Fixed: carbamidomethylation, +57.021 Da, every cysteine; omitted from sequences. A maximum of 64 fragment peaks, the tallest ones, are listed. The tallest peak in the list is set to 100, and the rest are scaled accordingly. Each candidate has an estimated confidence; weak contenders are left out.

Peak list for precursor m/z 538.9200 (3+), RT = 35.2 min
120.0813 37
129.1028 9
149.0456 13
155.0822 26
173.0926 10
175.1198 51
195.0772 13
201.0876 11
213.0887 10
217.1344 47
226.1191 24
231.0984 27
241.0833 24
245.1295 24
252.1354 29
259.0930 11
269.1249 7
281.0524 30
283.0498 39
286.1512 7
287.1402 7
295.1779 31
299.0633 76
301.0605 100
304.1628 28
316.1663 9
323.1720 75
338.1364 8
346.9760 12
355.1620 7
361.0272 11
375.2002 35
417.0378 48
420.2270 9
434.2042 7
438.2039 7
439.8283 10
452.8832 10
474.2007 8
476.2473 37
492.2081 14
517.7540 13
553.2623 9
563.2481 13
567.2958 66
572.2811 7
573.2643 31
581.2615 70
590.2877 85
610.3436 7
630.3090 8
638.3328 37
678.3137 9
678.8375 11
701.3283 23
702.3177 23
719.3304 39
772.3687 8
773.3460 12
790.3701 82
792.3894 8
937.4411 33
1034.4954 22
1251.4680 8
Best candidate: EEPPGAPFAENTAER
Posterior probability: 99%
Next best: -
Modified residues: none | Formula: C69H103N19O26 | Precursor error: +3.7 ppm | Backbone bonds with an ion: 12 of 14 | Source protein: Histone-lysine N-methyltransferase SETD1A (SETD1A, O15047) | Protein positions: 390-404 | Organism: Homo sapiens | Precursor neutral mass: 1613.738 Da | Residues whose order the peaks leave open: P4-G5
Identified fragments: imm. F at 120.0813, int PG at 155.0822, int TA at 173.0926, y1 at 175.1198, int AE at 201.0876, int PF-28 at 217.1344, int PGA at 226.1191, a2 at 231.0984, b2-18 at 241.0833, int PF at 245.1295, int PPG at 252.1354, b2 at 259.0930, y2-18 at 286.1512, y2-17 at 287.1402, y2 at 304.1628, int APF at 316.1663, int PPGA at 323.1720, b3-18 at 338.1364, y3 at 375.2002, int PPGAP at 420.2270, y4 at 476.2473, b5-18 at 492.2081, y9(2+) at 517.7540, y10(2+) at 553.2623, b6-18 at 563.2481, int PPGAPF at 567.2958, y5-18 at 572.2811, y5-17 at 573.2643, b6 at 581.2615, y5 at 590.2877, y12(2+) at 630.3090, b7 at 678.3137, y13(2+) at 678.8375, y6-18 at 701.3283, y6-17 at 702.3177, y6 at 719.3304, y7-18 at 772.3687, y7-17 at 773.3460, y7 at 790.3701, y8 at 937.4411, y9 at 1034.4954

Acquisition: The sample comes from Homo sapiens. Enzyme: trypsin. How were the ions fragmented? By HCD.